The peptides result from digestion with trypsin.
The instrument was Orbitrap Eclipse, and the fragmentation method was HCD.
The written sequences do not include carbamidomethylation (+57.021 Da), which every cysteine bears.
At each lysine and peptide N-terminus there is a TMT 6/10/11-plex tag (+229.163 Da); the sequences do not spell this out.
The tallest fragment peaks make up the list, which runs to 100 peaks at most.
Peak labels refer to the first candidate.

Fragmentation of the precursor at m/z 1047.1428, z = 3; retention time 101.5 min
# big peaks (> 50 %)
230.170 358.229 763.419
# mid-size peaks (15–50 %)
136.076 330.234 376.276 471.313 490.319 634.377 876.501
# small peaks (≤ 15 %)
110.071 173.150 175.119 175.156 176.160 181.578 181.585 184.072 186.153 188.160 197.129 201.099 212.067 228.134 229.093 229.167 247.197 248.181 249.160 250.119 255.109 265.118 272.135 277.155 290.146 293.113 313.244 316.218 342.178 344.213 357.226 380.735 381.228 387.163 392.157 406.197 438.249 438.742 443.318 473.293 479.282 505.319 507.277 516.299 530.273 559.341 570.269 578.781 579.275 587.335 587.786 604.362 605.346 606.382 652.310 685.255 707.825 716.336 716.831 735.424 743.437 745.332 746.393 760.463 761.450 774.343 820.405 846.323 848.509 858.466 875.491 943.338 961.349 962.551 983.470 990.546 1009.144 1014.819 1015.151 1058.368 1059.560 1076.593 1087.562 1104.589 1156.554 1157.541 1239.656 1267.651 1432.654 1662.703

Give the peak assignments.
y1 (376.276), y2 (490.319), y3 (604.362), y4 (760.463), y4^2+ (380.735), y5 (875.491), y5^2+ (438.249), b1 (358.229), b2 (471.313), b3 (634.377), b4 (763.419), b5 (876.501), b6 (990.546), b7 (1104.589), b8 (1267.651), y2-NH3 (473.293), y3-NH3 (587.335), y4-NH3 (743.437), y5-NH3 (858.466), y7-H3PO4^2+ (530.273), y10-H3PO4^2+ (716.336), b4-NH3 (746.393), b7-NH3 (1087.562), a1 (330.234), a2 (443.318), a3 (606.382), a4 (735.424), a5 (848.509), a6 (962.551), a7 (1076.593), a8 (1239.656), NN-CO internal (201.099), IN internal (228.134), NN internal (229.093), LY-CO internal (249.160), YE-CO internal (265.118), DR internal (272.135), LY internal (277.155), YE internal (293.113), INN internal (342.178), DDR internal (387.163), NNY internal (392.157), LYE internal (406.197), Imm-Y (136.076), intact tag (230.170)

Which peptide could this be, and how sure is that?
QLYEINNYIDDEENS[+79.9663]DDRNNK
Confidence in the match: 98%

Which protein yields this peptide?
Regulator of chromosome condensation, putative (PF3D7_0418600, Q8I1Q1), residues 1145 to 1165.

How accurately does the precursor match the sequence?
The computed m/z is 1047.1468; the error is therefore -3.8 ppm.

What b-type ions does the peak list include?
b1, b2, b3, b4, b5, b6, b7 and b8.